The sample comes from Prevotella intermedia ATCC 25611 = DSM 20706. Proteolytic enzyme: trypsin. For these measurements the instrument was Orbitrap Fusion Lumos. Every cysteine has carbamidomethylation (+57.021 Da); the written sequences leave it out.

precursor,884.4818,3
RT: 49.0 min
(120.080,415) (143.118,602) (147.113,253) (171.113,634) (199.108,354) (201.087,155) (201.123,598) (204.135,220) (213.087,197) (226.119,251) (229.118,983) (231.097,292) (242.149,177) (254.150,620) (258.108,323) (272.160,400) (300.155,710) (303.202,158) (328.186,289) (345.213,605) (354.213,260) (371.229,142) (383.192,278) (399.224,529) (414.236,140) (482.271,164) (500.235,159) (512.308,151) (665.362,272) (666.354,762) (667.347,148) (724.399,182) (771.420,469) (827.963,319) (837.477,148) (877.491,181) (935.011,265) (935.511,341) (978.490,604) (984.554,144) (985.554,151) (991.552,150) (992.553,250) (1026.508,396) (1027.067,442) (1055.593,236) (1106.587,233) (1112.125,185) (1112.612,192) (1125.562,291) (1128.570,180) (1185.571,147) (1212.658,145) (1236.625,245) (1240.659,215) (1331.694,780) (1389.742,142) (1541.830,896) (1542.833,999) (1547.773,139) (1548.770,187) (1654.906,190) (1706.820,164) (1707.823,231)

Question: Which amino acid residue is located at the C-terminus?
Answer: Lysine, K.

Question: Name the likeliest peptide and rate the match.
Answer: VEAEGIAIDVLPLPQKPTDFSGAVGK, 0.99

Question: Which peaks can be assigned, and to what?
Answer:
ion	m/z
Imm-F	120.08
internal GI-CO	143.12
y1	147.11
internal GI	171.11
internal PT	199.11
internal EA	201.09
a2	201.12
y2	204.14
internal PQ	226.12
b2	229.12
internal GIA	242.15
internal AEG	258.11
a3	272.16
b3	300.16
y3	303.20
internal IDV	328.19
internal PQK	354.21
internal AIDV	399.22
y5-NH3	414.24
y7	665.36
y13++	666.35
y15++	771.42
y16++	827.96
b16++	837.48
y17++	877.49
y18++	935.01
y18++ M+1	935.51
y10	978.49
y19++	991.55
y20++	1027.07
y11	1106.59
y22++	1112.13
y13	1331.69
y15	1541.83
y15 M+1	1542.83
y16	1654.91

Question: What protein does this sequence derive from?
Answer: BatD (PI172_2246, A0AAD1BJW6), residues 275 to 300 (shared; other genes: 1).

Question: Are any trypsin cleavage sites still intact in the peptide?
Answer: None were missed.

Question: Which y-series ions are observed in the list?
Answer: y1, y2, y3, y7, y10, y11, y13, y15, y16, y17, y18, y19, y20 and y22.

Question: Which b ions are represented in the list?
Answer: b2, b3 and b16.